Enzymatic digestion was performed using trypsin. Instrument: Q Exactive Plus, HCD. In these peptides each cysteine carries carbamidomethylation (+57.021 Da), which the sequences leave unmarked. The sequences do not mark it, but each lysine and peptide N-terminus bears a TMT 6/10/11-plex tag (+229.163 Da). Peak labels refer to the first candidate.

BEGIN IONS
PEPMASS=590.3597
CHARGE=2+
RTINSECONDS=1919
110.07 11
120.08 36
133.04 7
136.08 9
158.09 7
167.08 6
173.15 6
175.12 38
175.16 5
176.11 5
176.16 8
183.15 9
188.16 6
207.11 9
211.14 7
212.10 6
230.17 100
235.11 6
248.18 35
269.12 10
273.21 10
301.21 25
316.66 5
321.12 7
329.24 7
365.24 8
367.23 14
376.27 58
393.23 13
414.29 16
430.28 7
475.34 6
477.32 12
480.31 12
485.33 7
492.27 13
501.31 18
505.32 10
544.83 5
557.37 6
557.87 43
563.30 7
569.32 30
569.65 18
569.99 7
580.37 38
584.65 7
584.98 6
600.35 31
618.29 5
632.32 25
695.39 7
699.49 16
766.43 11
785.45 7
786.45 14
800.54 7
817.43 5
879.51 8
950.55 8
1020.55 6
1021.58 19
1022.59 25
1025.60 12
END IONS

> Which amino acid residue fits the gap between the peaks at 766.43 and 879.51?
The interval measures 113.08 and matches leucine or isoleucine (L/I), residue mass 113.08.

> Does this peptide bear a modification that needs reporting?
No, nothing to report.

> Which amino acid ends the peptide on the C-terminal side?
K = lysine.

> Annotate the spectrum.
376.27 (y1 +K) | 580.37 (y3 +GF) | 695.39 (y4 +D) | 766.43 (y5 +A) | 879.51 (y6 +L) | 301.21 (b1 +A) | 414.29 (b2 +L) | 485.33 (b3 +A) | 600.35 (b4 +D) | 273.21 (a1) | 120.08 (immonium F) | 230.17 (intact tag)

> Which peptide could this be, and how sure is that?
1) ALADGFK: 0.99

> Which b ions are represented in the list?
b1, b2, b3 and b4.

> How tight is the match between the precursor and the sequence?
The calculated m/z comes out at 590.3605, for an error of -1.4 ppm.

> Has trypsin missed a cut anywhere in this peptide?
No missed cleavages.

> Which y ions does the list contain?
y1, y3, y4, y5 and y6.